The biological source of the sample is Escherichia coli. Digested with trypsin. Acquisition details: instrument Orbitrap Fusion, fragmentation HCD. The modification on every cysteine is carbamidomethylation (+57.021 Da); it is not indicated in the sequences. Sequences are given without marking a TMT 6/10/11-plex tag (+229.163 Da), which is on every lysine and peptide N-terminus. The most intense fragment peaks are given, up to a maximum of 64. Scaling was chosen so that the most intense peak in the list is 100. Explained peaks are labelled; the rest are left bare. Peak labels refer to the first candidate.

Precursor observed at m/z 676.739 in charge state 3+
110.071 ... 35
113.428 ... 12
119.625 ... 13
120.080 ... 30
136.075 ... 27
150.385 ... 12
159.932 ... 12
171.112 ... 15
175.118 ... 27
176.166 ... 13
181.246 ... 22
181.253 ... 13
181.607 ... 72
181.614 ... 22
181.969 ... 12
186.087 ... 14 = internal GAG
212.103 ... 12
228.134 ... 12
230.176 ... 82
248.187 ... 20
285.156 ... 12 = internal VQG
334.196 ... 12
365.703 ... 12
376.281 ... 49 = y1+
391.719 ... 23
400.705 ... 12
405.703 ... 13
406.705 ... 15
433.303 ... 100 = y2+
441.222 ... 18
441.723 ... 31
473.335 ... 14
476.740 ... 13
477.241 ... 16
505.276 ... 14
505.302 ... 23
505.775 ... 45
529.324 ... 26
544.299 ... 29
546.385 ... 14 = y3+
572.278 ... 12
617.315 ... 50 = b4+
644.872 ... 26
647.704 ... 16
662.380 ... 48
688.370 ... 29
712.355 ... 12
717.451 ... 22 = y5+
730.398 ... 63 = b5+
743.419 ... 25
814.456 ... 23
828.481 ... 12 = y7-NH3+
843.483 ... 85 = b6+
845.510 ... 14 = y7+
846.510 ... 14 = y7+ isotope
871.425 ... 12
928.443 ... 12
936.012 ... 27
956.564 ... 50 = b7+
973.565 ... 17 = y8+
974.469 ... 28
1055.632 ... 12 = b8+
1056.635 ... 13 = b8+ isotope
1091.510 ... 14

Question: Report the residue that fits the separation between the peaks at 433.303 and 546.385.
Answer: They sit 113.082 apart, and that matches leucine or isoleucine (L/I) (residue mass 113.084).

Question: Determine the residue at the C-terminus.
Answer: Lysine, K.

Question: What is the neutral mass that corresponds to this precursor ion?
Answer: 2027.195 Da [(m/z − 1.00728) × 3].

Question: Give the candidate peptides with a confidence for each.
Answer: TGNDLILVQGAGNIGK
Confidence in the match: confident

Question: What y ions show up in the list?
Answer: y1, y2, y3, y5, y7 and y8.